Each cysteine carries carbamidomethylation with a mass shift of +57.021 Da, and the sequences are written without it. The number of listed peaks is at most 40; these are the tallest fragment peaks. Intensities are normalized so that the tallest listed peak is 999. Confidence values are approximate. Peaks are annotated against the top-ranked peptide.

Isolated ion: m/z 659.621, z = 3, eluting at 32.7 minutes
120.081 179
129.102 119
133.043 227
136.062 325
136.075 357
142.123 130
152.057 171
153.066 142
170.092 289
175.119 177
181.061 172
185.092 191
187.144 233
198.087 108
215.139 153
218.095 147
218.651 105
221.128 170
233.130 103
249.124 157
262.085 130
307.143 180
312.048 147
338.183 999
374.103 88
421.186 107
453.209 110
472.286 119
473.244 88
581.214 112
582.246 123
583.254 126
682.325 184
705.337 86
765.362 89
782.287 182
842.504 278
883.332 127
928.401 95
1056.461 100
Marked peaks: 120.081: Imm-F, 129.102: y1-H2O, 133.043: Imm-C(cam), 187.144: a2, 215.139: b2, 307.143: y2, 421.186: y3, 581.214: y4, 782.287: y6, 883.332: y7
Top candidate: ITTFTCPATTTSNCNCK (90%)
Modified residues: only the fixed ones
Molecular formula: C79H129N23O30S3
Monoisotopic mass: 1975.8438 Da
Bonds covered: 6 of 16
Protein: VWFA domain-containing protein (PROFUN_06232, A0A2P6NE45)
Residues: 428-444
Measured neutral mass: 1975.841 Da
Order not shown by the fragments: I1-T2, T3-T10, S12-N13, C16-K17

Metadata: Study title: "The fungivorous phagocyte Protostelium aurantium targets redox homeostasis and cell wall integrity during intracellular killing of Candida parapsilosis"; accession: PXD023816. Organisms in this study: Lodderomyces parapsilosis and Planoprotostelium fungivorum. The sample: material: amoeba trophozoite cytoplasmic granules; medium: 2 mM phosphate buffer with Candida parapsilosis as food; extract: 2% acetic acid extract of membrane pellet, 10 kDa concentrated. Enzymatic digestion was performed using trypsin. The experiment used Q Exactive HF as its mass spectrometer.